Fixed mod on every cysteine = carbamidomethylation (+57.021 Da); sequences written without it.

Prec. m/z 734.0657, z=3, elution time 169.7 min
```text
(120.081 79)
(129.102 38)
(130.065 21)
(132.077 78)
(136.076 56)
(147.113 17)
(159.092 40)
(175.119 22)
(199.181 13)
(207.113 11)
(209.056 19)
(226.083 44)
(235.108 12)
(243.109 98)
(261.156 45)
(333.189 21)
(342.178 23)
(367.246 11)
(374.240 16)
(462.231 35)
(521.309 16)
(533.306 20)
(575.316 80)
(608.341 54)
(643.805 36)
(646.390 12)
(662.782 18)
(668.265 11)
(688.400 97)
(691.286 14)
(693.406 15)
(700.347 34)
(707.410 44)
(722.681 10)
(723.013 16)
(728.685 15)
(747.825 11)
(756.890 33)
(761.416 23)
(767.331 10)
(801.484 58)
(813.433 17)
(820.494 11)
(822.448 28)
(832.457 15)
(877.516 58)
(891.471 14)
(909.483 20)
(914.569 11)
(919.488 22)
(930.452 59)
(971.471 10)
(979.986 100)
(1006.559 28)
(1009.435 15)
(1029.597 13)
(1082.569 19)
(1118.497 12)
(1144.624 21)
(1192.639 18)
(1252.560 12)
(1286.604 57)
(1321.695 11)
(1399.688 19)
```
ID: RPLPASAESFDDLLIIESAR [0.99]
Mods: none
Molecular formula: C97H158N26O32
Explained intensity: 38%
Cleavages seen: 13 of 19
Order not shown by the fragments: R1-L3, P4-A7, S18-A19
Fragment ions: 175.119 is y1 | 333.189 is y3 | 462.231 is y4 | 575.316 is y5 | 688.400 is y6 | 801.484 is y7 | 914.569 is y8 | 1029.597 is y9 | 1144.624 is y10 | 367.246 is b3 | 693.406 is b7 | 822.448 is b8 | 909.483 is b9 | 1286.604 is b12 | 643.805 is b12++ | 1399.688 is b13 | 700.347 is b13++ | 756.890 is b14++ | 813.433 is b15++ | 891.471 is b9-H2O | 120.081 is F immonium
Likely co-fragmented peptide: NQVDASHQEWEGLVSFINK (3+), giving 147.113 is y1 | 243.109 is b2 | 261.156 is y2 | 342.178 is b3 | 374.240 is y3 | 521.309 is y4 | 608.341 is y5 | 707.410 is y6 | 820.494 is y7 | 877.516 is y8 | 1006.559 is y9 | 1009.435 is b9 | 1192.639 is y10

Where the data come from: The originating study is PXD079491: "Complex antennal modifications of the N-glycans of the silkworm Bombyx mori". Organism(s): Bombyx mori. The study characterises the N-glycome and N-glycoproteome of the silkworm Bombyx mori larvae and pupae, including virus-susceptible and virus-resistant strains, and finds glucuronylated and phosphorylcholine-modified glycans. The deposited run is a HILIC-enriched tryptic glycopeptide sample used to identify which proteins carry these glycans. Experimental condition: extract: HILIC glycopeptide enrichment, trypsin in-solution digest. Protease used: trypsin. The mass spectrometer used was Q Exactive HF, with HCD as the fragmentation method.